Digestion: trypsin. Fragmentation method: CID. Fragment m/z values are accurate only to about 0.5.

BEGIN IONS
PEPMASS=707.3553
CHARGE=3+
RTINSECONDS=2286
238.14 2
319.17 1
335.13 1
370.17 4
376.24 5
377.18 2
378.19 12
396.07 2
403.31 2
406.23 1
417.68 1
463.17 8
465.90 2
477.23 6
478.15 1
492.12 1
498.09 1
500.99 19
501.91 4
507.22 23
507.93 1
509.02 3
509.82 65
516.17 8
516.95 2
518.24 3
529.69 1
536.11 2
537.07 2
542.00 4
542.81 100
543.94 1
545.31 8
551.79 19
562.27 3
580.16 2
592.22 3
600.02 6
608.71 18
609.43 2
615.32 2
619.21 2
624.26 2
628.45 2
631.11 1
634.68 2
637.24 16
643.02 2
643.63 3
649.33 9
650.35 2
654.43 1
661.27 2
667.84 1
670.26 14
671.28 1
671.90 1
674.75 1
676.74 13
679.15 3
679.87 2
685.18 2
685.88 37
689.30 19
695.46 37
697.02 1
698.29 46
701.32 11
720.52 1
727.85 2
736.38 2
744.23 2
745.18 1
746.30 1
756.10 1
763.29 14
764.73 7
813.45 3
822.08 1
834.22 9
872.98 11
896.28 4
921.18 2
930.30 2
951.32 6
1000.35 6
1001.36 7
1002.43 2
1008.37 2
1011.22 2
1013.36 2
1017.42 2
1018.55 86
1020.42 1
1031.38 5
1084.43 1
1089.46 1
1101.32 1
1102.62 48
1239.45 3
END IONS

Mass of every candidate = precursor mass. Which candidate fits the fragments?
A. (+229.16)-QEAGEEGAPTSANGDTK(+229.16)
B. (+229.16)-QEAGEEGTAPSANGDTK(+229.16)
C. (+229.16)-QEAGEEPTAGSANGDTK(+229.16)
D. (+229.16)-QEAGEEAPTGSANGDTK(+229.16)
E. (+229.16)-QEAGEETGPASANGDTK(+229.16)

B: (+229.16)-QEAGEEGTAPSANGDTK(+229.16).

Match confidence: high, 99%
Explained peaks: 376.24 (y1) | 377.18 (y1 isotope) | 477.23 (y2) | 478.15 (y2 isotope) | 500.99 (y8-H2O 2+) | 507.22 (b8-H2O 2+) | 509.82 (y8 2+) | 516.17 (b8 2+) | 542.81 (b9-H2O 2+) | 545.31 (y9 2+) | 551.79 (b9 2+) | 592.22 (y3) | 615.32 (b4) | 624.26 (y11 2+) | 649.33 (y4) | 650.35 (y4 isotope) | 670.26 (b12-H2O 2+) | 689.30 (y12 2+) | 701.32 (parent-H2O 3+) | 736.38 (b13 2+) | 744.23 (b5) | 745.18 (b5 isotope) | 763.29 (y5) | 764.73 (b14 2+) | 813.45 (b15-H2O 2+) | 834.22 (y6) | 872.98 (b16 2+ or y16-H2O 2+) | 1013.36 (b8-H2O) | 1018.55 (y8) | 1031.38 (b8) | 1102.62 (b9)